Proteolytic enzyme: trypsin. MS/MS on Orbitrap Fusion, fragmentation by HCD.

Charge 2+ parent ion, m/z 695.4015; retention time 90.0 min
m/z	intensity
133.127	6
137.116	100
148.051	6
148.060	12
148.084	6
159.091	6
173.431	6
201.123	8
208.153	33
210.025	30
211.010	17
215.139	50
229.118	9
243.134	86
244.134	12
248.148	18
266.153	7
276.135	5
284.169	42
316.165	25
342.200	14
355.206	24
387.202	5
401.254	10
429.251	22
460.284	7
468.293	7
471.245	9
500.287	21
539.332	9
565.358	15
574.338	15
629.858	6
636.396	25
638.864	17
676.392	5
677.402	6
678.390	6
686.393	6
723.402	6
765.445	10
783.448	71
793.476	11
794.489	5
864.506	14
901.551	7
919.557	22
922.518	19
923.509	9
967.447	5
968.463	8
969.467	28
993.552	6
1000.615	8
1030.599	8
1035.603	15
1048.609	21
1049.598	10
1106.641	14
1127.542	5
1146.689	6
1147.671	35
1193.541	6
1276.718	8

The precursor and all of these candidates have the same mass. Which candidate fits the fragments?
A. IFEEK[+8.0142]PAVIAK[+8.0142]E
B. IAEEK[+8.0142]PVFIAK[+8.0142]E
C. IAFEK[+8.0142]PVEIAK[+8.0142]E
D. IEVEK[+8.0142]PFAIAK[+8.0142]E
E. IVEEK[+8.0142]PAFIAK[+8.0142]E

Option D. Matched b and y ions: 10 for A, 9 for B, 10 for C, 20 for D and 16 for E.

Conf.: 0.99
Peak assignments: 148.060: y1, 284.169: y2, 355.206: y3, 468.293: y4, 539.332: y5, 686.393: y6, 783.448: y7, 919.557: y8, 460.284: y8++, 1048.609: y9, 1147.671: y10, 574.338: y10++, 1276.718: y11, 638.864: y11++, 243.134: b2, 342.200: b3, 471.245: b4, 922.518: b8, 1035.603: b9, 1106.641: b10, 765.445: y7-H2O, 901.551: y8-H2O, 1030.599: y9-H2O, 629.858: y11-H2O++, 215.139: a2, 201.123: int EV-CO, 208.153: int AK[+8.0142], 229.118: int EV, 316.165: int PFA, 429.251: int PFAI, 500.287: int PFAIA, 636.396: int PFAIAK[+8.0142]